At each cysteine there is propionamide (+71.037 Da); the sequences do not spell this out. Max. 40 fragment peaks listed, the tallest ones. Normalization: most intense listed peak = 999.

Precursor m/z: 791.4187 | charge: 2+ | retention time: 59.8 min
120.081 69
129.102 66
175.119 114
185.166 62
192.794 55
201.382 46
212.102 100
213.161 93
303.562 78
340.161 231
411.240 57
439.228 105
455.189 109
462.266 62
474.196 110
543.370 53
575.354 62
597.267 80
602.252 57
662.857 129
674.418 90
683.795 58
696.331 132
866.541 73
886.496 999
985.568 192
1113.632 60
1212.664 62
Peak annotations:
175.12	y1
462.27	y4
575.35	y5
674.42	y6
886.50	y8
985.57	y9
1113.63	y10
662.86	y12(2+)
597.27	b6
696.33	b7
185.17	VI-CO internal
212.10	PN internal
213.16	VI internal
340.16	PNQ internal
439.23	PNQV internal
455.19	DPNQ internal
First choice: AADPNQVPDVISSIR
Confidence: confident, 99%
Elemental formula: C67H112N20O24; Theoretical neutral mass: 1580.8158 Da; Precursor error: +4.4 ppm; Intensity explained: 77%; Species: Bos taurus; Residues the ladder does not order: A1-D3, P4-N5, P8-D9, S12-I14

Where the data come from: The analysed material came from Bos taurus. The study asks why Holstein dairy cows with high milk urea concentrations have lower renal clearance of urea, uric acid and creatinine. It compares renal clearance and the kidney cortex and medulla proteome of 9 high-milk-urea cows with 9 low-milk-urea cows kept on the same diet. The sample: strain: German Holstein; material: kidney cortex and medulla; medium: total mixed ration, 15% crude protein. The digestion used trypsin. The mass spectrometer was Q Exactive HF.